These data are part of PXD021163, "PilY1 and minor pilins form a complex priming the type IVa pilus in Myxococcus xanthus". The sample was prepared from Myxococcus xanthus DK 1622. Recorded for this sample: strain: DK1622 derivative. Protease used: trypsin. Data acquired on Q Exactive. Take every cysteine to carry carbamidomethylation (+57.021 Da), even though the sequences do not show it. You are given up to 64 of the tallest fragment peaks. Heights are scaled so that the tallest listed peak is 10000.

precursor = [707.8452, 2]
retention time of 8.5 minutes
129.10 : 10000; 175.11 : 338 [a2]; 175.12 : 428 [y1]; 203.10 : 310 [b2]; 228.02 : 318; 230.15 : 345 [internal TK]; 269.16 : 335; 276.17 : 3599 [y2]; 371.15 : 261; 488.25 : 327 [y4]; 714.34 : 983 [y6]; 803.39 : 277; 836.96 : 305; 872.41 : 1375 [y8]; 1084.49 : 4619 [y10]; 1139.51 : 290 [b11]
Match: TTKPDASPEPDTR
How sure: firm
Molecular formula: C58H95N17O24
Calculated monoisotopic mass: 1413.6736 Da
Explained intensity: 52%
Cleavages seen: 7 of 12
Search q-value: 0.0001
Protein: M3 family oligoendopeptidase (MXAN_3583, Q1D6F0)
Species: Myxococcus xanthus
Residues the ladder does not order: P4-D5, A6-S7, P8-E9, P10-D11